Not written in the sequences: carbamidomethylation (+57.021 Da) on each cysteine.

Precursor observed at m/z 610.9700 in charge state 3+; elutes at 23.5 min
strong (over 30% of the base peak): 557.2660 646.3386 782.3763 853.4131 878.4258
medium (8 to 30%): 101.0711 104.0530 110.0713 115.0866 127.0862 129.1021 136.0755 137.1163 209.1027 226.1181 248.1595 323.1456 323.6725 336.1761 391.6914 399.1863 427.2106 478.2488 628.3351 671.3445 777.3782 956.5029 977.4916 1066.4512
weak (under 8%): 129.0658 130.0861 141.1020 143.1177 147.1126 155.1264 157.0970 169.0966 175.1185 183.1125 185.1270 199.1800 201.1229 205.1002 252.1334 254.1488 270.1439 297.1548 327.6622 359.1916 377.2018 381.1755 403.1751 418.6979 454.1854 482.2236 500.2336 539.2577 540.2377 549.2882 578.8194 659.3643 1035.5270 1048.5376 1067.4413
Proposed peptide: KQNADPQAVTMPATETK at M+1
Match probability: 0.90
Intensity explained: 72%
Bond coverage: 12 of 16
From protein: Melanoma-associated antigen D2 (MAGED2, Q9UNF1)
Protein positions: 108-124
Taxon: Homo sapiens
Measured neutral mass: 1829.888 Da (M+1 peak)
Order taken from the database: K1-D5
Fragment assignments:
y6 646.3386
b5 557.2660
y8 878.4258
b8 853.4131
b7 782.3763
int. PQ 226.1181
y1-18 129.1021
y7 777.3782
y4 478.2488
int. PATE 399.1863
y6^2 323.6725
b8^2 427.2106
y9 977.4916
y2 248.1595
b7^2 391.6914
immonium Q 101.0711
immonium M 104.0530
b5-17 540.2377
int. PA 169.0966
int. PQA 297.1548
y1 147.1126
int. PATET 500.2336
int. PAT 270.1439
b6^2 327.6622
int. PAT-18 252.1334
y10 1048.5376
b5-18 539.2577
y3-18 359.1916
b10-18 1035.5270
y5 549.2882
b8-17^2 418.6979
y3 377.2018
int. PA-28 141.1020
int. VT 201.1229
int. VT-18 183.1125
y1-17 130.0861

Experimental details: The sample originates from Homo sapiens. Conditions of this sample: strain: HEK293; material: cells; extract: total proteome; method: SILAC labelling; fraction: 02. Proteins were digested with trypsin. Fragmentation by HCD.